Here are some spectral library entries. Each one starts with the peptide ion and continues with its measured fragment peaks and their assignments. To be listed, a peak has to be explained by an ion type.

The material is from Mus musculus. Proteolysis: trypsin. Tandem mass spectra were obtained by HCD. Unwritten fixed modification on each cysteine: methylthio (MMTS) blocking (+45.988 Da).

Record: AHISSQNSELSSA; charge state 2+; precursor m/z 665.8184
-----
1) 101.071 <58.1> <immonium Q>
2) 102.055 <25.9> <immonium E>
3) 110.071 <19.4> <immonium H>
4) 159.076 <21.4> <y2-H2O+>
5) 177.087 <84.2> <y2+>
6) 209.103 <53.0> <b2+>
7) 246.108 <9.0> <y3-H2O+>
8) 264.119 <40.6> <y3+>
9) 322.187 <36.3> <b3+>
10) 404.191 <19.1> <b8-H2O++>
11) 409.219 <10.0> <b4+>
12) 413.194 <8.1> <b8++>
13) 468.712 <19.0> <b9-H2O++>
14) 477.718 <17.7> <b9++>
15) 577.774 <7.3> <b11++>
16) 624.306 <11.0> <b6+>
17) 738.353 <39.5> <b7+>
18) 807.374 <11.3> <b8-H2O+>
19) 825.386 <25.0> <b8+>
20) 936.412 <35.8> <b9-H2O+>
21) 954.428 <100.0> <b9+>
22) 1050.486 <7.4> <b10-NH3+>
23) 1067.513 <50.6> <b10+>
24) 1104.510 <27.1> <y11-H2O+>
25) 1136.530 <7.3> <b11-H2O+>
26) 1137.527 <8.9> <b11-NH3+>
27) 1154.543 <8.0> <b11+>
-----
Conf.: 0.99

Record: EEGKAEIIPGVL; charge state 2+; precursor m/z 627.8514
-----
1) 102.055 <8.5> <a1+>
2) 132.102 <14.7> <y1+>
3) 231.170 <18.6> <y2+>
4) 254.150 <73.4> <internal-PGV>
5) 314.171 <3.4> <internal-AEI>
6) 367.234 <3.3> <y4-H2O+>
7) 385.244 <100.0> <y4+>
8) 427.255 <3.5> <internal-AEII>
9) 444.210 <2.8> <b4+>
10) 497.237 <3.7> <b5-H2O+>
11) 644.291 <8.7> <b6+>
12) 739.363 <26.8> <b7-H2O+>
13) 757.372 <22.5> <b7+>
14) 842.463 <10.1> <a8+>
15) 852.446 <37.8> <b8-H2O+>
16) 870.457 <45.3> <b8+>
17) 1006.518 <7.9> <b10-H2O+>
18) 1024.531 <26.8> <b10+>
19) 1105.581 <2.7> <b11-H2O+>
-----
Conf.: 0.99

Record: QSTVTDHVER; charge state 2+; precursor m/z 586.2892
-----
1) 84.045 <21.3> <immonium E-H2O>
2) 101.071 <48.7> <a1+>
3) 110.072 <10.3> <immonium H>
4) 175.119 <21.1> <y1+>
5) 198.088 <9.2> <b2-H2O+>
6) 201.124 <64.8> <internal-TV>
7) 216.098 <24.6> <b2+>
8) 229.119 <12.7> <internal-VE>
9) 299.136 <10.6> <b3-H2O+>
10) 304.162 <7.3> <y2+>
11) 378.685 <23.5> <y6++>
12) 403.231 <8.2> <y3+>
13) 428.217 <13.1> <y7++>
14) 469.738 <9.1> <y8-H2O++>
15) 540.290 <56.1> <y4+>
16) 577.282 <100.0> <precursor-H2O++>
17) 577.776 <85.5> <precursor-NH3++>
18) 655.316 <30.3> <y5+>
19) 756.364 <82.0> <y6+>
20) 855.431 <12.5> <y7+>
21) 956.483 <32.6> <y8+>
-----
Conf.: 0.99